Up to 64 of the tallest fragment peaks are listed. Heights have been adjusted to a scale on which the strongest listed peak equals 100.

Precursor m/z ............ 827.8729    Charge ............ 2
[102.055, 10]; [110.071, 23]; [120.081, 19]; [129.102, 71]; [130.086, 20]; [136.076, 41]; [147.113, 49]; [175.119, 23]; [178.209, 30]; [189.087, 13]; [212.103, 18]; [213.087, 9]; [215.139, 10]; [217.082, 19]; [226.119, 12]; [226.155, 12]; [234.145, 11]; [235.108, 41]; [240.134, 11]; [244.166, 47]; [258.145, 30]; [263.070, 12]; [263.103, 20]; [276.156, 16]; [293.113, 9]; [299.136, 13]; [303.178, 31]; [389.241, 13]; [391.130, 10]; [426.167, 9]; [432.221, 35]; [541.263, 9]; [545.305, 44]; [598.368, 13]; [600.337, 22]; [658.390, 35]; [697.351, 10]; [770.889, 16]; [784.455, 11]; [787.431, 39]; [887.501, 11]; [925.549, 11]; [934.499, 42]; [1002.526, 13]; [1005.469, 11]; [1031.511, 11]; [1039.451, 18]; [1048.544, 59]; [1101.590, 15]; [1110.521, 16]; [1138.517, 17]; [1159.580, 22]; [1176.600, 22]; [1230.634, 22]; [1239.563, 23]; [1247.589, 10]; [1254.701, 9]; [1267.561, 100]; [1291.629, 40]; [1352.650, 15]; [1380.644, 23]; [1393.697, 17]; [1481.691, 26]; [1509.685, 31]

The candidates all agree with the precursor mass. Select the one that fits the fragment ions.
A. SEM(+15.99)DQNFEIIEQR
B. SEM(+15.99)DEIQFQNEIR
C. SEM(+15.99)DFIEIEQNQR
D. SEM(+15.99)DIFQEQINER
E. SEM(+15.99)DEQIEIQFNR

Selected: A, SEM(+15.99)DQNFEIIEQR. Series b and y, matched ions: 11 for A, 5 for B, 6 for C, 4 for D and 4 for E.

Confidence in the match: very strong
Matched peaks:
- 1048.544: y(8)
- 545.305: y(4)
- 934.499: y(7)
- 1291.629: y(10)
- 787.431: y(6)
- 658.390: y(5)
- 432.221: y(3)
- 303.178: y(2)
- 175.119: y(1)
- 1159.580: y(9)-NH3
- 1176.600: y(9)
- 217.082: b(2)
- 120.081: immonium F
- 189.087: a(2)
- 1031.511: y(8)-NH3
- 391.130: int(M(+15.99)DQ)
- 102.055: immonium E